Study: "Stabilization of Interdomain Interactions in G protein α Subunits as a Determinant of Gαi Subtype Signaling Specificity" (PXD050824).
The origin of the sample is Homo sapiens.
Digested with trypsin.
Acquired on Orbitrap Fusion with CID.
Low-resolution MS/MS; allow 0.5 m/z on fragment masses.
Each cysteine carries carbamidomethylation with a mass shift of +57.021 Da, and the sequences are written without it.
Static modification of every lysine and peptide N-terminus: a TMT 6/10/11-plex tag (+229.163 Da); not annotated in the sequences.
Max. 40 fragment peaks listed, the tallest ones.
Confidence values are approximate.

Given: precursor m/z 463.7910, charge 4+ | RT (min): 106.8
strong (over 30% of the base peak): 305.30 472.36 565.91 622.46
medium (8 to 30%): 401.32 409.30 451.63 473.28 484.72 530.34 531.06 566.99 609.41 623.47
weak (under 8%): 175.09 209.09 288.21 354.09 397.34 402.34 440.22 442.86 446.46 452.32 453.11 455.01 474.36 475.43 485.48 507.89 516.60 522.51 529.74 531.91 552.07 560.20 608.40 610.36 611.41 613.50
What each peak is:
y1 +R	175.09
y3 +IL	401.32
y4 +A	472.36
y5 +H	609.41
y5 2+	305.30
y7 2+ +AI	397.34
b3 2+ +TKE	409.30
b5 2+ +IE	530.34
b6 2+ +A	565.91
b7 2+ +I	622.46
b9 3+ +HA	484.72
y3 iso1	402.34
y4 iso1	473.28
y5 iso1	610.36
Best match: TKEIEAIHAILR
Posterior probability: 99%
Calculated mass: 1851.1348 Da
Mass error: +0.1 ppm
Intensity explained: 79%
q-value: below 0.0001
Species: Homo sapiens
Observed mass: 1851.135 Da
Residues the ladder does not order: T1-E3, I4-E5